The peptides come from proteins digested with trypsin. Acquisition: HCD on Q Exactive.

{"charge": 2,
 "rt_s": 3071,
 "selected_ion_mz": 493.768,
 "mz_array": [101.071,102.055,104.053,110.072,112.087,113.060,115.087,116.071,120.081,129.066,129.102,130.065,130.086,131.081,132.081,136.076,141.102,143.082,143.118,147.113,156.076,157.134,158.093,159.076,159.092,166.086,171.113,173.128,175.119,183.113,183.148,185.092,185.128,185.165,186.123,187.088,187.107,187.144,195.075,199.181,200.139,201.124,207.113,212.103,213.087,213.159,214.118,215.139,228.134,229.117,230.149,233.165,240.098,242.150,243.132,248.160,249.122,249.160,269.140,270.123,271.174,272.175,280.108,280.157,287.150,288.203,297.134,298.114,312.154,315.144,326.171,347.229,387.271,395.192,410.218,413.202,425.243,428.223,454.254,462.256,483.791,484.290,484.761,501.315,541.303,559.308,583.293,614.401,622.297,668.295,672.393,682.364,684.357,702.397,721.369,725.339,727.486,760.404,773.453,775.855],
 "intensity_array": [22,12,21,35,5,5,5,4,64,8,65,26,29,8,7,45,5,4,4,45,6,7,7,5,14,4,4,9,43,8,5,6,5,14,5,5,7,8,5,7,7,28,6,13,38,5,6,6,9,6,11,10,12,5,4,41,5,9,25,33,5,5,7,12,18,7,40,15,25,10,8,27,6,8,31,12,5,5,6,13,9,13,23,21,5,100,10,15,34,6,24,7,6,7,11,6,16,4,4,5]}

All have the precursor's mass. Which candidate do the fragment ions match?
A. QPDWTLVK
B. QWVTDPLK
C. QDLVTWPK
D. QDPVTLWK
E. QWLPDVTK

E, peptide QWLPDVTK. Matches (b and y ions) = 1 for A, 3 for B, 1 for C, 1 for D and 8 for E.

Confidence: confident
Peak assignments:
mz,ion
559.31,y5
129.10,y1-H2O
147.11,y1
248.16,y2
297.13,b2-H2O
622.30,b5-H2O
410.22,b3-H2O
130.09,y1-NH3
347.23,y3
312.15,int. PDV
672.39,y6
484.76,prec-H2O++
101.07,a1
287.15,a2
159.09,immonium W
462.26,y4
280.16,y5++
413.20,int. PDVT
230.15,y2-H2O
721.37,b6-H2O
315.14,b2
326.17,int. LPD
541.30,y5-H2O